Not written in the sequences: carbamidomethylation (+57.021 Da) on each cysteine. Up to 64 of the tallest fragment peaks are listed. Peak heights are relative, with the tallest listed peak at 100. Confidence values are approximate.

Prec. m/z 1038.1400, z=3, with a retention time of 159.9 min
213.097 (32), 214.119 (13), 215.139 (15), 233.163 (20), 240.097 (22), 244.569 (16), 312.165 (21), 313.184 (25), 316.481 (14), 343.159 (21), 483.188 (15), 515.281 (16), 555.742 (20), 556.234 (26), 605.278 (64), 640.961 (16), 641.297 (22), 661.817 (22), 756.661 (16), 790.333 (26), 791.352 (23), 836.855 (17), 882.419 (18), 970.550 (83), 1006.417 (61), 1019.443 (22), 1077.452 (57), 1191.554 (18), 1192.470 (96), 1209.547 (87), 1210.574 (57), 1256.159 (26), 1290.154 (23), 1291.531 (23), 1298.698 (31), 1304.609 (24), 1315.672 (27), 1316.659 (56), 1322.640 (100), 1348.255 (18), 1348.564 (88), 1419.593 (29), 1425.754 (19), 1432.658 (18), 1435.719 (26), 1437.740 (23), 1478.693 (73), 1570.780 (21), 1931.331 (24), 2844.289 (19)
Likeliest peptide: FLNEHPGGEEVLLEQAGVDASESFEDVGH as its M+1 isotope 0.80; or FLNEHPGGEEVLLEQ[Deamidated]AGVDASESFEDVGH 0.10
Observed mass: 3111.398 Da (M+1 peak)
Peak annotations, taking the likeliest candidate:
- 213.097: y2
- 312.165: y3
- 556.234: y5
- 790.333: y7
- 1006.417: y9
- 1077.452: y10
- 1192.470: y11
- 1291.531: y12
- 1348.564: y13
- 1419.593: y14
- 1304.609: y25 2+
- 641.297: b5
- 555.742: b10 2+
- 1209.547: b11
- 605.278: b11 2+
- 1322.640: b12
- 661.817: b12 2+
- 1435.719: b13
- 882.419: b16 2+
- 1478.693: b28 2+
- 1191.554: b11-H2O
- 233.163: a2
- 343.159: AGVD internal

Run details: The material is from Homo sapiens. Conditions of this sample: material: cultured cells; medium: RPMI 1640 with 10% fetal calf serum. The peptide ions were fragmented by HCD.